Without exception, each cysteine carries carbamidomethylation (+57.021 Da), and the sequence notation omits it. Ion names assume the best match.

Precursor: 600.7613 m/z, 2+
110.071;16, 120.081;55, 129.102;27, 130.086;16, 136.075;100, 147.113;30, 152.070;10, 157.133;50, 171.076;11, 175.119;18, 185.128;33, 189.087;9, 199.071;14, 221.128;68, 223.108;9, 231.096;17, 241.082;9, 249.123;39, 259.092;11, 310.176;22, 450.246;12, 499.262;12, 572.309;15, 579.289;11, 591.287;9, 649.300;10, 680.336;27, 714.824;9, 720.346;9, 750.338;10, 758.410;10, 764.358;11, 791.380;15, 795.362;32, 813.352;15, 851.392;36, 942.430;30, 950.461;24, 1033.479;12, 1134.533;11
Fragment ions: 120.081 -> immonium F, 175.119 -> y1+, 231.096 -> a2+, 241.082 -> b2-H2O+, 259.092 -> b2+, 450.246 -> y3+, 579.289 -> y4+, 680.336 -> y5+, 795.362 -> y6+, 942.430 -> y7+
Possible peptides:
1) EEFDTEFQR, probability 0.99
Calculated mass: 1199.5095 Da
Mass error: -1.2 ppm
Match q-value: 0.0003
Taxon: Mus musculus

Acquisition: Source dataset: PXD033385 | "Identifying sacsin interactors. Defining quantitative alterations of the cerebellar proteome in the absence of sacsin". Species listed for the study: Homo sapiens and Mus musculus. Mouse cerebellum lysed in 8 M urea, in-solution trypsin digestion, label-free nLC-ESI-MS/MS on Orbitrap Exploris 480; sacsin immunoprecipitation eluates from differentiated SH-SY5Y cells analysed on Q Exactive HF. Experimental condition: strain: C57BL/6; material: cerebellum; genotype: wild type; extract: whole tissue lysate (8 M urea); method: Orbitrap Exploris 480. Digestion protease: trypsin. The method of fragmentation was HCD.